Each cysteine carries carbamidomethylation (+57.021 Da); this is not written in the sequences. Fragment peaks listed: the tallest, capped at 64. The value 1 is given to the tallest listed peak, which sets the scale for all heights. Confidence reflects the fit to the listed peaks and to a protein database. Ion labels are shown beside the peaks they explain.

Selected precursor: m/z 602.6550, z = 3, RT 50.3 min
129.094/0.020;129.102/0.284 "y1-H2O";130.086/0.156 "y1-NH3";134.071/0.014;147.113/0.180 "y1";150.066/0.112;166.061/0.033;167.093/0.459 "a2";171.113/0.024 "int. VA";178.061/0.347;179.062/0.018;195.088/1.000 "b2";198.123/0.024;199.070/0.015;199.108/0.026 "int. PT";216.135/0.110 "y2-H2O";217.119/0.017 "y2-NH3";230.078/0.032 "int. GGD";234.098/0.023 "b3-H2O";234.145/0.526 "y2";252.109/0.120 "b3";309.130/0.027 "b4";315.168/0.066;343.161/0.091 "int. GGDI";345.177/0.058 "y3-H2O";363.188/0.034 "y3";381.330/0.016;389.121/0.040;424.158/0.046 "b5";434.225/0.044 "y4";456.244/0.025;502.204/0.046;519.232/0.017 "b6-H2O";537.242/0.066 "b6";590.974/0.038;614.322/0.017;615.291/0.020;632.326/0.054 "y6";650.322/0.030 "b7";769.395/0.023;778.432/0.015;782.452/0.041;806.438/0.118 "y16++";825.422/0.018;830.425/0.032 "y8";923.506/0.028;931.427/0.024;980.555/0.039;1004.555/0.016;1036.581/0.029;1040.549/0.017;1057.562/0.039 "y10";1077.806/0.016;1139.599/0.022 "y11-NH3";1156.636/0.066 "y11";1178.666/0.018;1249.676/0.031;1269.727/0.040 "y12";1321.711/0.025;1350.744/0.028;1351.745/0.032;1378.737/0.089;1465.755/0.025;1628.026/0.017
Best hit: GHGGDIIVARPTPTAESK (firm, 99%)
Molecular formula: C77H128N24O26 | Bonds covered: 13 of 17 | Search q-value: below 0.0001 | Protein: Pseudouridylate synthase RPUSD4, mitochondrial (LtaPh_0102800, A0A640K7I0) | Position in protein: 274-291 | Measured neutral mass: 1804.943 Da

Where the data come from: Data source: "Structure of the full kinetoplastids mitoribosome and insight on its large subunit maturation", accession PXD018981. Species in the dataset: Leishmania tarentolae and Trypanosoma cruzi cruzi. Proteins were subjected to digestion with trypsin. Instrument used: Q Exactive. Fragmentation used: HCD.